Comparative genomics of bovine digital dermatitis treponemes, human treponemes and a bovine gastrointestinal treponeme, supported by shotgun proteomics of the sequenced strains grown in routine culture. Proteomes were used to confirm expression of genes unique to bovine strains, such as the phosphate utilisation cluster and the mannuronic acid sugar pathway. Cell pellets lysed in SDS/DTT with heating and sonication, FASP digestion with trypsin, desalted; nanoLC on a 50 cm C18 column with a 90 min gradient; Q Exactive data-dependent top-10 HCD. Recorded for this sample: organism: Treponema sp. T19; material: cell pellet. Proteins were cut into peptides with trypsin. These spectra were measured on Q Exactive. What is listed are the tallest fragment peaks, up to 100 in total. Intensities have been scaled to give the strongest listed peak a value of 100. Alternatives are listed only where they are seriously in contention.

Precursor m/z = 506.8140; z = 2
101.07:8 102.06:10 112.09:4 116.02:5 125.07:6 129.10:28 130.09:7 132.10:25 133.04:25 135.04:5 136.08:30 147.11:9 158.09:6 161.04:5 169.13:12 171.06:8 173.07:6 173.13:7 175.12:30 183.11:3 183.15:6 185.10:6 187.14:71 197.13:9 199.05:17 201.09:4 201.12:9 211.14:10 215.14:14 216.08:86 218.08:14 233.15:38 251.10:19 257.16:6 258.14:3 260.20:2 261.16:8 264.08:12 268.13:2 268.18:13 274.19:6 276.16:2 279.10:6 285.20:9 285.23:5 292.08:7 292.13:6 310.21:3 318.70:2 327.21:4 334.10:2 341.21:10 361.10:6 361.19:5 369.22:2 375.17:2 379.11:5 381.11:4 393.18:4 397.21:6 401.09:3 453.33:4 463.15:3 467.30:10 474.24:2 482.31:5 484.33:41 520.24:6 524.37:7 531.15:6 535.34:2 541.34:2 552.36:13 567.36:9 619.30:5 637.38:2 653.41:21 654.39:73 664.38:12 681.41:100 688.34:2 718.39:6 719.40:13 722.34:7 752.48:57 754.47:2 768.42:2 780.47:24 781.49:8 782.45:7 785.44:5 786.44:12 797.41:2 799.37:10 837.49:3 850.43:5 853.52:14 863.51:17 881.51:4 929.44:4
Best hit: KRPVAEVTI (99%)
Modified residues: none; Calculated mass: 1011.6077 Da; Precursor mass error: +5.7 ppm; Share of listed intensity explained: 33%; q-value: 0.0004; Protein match: Protein-export membrane protein SecF (secF, A0AA87NSH6); Position in protein: 404-412; Precursor neutral mass: 1011.613 Da; Stretches of unproven order: K1-R2, P3-A5
Identified fragments:
102.06	imm. E
112.09	imm. R-17
132.10	y1
215.14	y2-18
233.15	y2
268.18	b2-17
285.20	b2
341.21	b6(2+)
397.21	internal-PVAE
524.37	a5
535.34	b5-17
552.36	b5
653.41	a6
664.38	b6-17
681.41	b6
752.48	a7
780.47	b7
853.52	a8
863.51	b8-18
881.51	b8